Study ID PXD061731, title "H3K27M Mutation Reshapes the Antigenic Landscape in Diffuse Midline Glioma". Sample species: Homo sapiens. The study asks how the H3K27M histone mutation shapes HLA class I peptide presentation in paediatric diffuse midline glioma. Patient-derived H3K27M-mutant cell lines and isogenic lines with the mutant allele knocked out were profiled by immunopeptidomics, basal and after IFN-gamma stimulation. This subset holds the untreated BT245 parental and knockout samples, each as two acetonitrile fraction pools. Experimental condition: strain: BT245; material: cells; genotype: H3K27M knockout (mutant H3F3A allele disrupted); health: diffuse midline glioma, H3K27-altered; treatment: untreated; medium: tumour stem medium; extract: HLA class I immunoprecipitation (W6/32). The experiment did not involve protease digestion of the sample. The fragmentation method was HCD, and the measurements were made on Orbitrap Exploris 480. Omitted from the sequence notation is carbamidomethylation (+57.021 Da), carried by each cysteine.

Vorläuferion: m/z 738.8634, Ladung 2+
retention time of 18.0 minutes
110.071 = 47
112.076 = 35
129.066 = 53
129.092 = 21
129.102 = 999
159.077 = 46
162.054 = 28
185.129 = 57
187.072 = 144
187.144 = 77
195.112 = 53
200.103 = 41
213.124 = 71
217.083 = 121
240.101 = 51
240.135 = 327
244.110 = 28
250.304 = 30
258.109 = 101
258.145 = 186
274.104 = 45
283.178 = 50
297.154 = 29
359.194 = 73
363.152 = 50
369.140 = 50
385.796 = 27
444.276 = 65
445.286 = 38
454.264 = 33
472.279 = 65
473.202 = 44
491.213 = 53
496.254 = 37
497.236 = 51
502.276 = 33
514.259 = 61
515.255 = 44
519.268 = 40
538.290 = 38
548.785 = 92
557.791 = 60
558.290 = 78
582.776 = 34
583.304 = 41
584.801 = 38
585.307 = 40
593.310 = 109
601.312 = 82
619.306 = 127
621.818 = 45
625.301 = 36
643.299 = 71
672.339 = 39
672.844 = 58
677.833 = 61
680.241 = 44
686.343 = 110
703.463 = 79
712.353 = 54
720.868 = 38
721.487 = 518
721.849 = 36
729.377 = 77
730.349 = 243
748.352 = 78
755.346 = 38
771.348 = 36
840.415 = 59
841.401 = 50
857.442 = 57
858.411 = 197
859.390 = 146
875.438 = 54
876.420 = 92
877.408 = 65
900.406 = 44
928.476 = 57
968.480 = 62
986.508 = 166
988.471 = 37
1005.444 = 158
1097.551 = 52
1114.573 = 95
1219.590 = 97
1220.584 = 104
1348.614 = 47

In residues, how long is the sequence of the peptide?
Its length is 13 residues.

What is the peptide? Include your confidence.
KETIEQEKQAGES [secure, 99%]

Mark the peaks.
129.066: int AG
159.077: int GE-CO
187.072: int GE
200.103: int QA
217.083: y2-H2O
240.135: b2-H2O
258.109: int EQ
258.145: b2
274.104: y3-H2O
359.194: b3
363.152: y4
454.264: b4-H2O
472.279: b4
473.202: y5-H2O
491.213: y5
514.259: int QEKQ
548.785: b9-H2O++
557.791: b9++
558.290: b9++ isotope
583.304: b5-H2O
584.801: b10-NH3++
585.307: b10-NH3++ isotope
593.310: b10++
601.312: b5
619.306: y6
621.818: b11++
677.833: b12-NH3++
686.343: b12++
712.353: b6-NH3
729.377: b6
730.349: prec-NH3++
748.352: y7
840.415: b7-H2O
841.401: b7-NH3
858.411: b7
859.390: y8-NH3
876.420: y8
986.508: b8
1005.444: y9
1097.551: b9-NH3
1114.573: b9
1219.590: y11
1220.584: y11 isotope
1348.614: y12

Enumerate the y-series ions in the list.
y4, y5, y6, y7, y8, y9, y11 and y12.

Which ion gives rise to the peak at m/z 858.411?
That's b7 at m/z 858.411, in other words the first 7 residues (KETIEQE), charge 1+.

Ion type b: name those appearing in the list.
b2, b3, b4, b5, b6, b7, b8, b9, b10, b11 and b12.